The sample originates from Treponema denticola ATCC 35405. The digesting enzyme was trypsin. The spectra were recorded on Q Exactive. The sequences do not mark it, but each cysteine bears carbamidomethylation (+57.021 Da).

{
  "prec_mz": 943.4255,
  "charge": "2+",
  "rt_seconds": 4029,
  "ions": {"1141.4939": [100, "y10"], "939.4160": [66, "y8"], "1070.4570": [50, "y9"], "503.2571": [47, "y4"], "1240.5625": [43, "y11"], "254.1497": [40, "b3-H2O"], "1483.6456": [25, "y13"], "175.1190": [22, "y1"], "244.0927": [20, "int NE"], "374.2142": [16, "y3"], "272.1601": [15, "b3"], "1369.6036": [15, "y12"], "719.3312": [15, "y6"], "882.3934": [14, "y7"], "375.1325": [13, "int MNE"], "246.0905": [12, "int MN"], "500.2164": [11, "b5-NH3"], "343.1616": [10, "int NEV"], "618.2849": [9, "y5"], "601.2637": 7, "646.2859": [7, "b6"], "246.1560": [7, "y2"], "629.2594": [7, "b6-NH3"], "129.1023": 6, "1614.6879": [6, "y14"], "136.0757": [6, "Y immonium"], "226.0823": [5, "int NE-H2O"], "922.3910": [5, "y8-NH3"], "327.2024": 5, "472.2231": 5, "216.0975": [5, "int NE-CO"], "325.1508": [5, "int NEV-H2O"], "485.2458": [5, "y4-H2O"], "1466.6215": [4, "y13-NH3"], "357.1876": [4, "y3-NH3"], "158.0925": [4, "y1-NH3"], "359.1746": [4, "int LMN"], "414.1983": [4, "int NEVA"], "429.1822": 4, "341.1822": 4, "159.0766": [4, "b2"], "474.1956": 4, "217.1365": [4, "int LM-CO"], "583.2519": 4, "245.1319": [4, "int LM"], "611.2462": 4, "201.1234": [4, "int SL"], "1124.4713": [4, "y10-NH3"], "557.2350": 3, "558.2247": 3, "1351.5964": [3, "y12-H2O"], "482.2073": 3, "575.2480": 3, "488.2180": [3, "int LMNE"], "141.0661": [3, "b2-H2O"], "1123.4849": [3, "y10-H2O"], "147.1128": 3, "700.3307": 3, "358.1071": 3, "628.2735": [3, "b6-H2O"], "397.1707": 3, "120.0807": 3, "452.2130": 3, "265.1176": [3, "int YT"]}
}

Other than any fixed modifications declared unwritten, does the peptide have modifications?
No modification to report.

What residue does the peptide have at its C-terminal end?
Arginine (R).

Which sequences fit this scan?
ASLMNEVAMGYTDEQAR
Confidence: secure

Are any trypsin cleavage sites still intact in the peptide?
Missed cleavages: none.

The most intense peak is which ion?
m/z 1141.4939 represents y10, namely the last 10 residues (AMGYTDEQAR), charge 1+.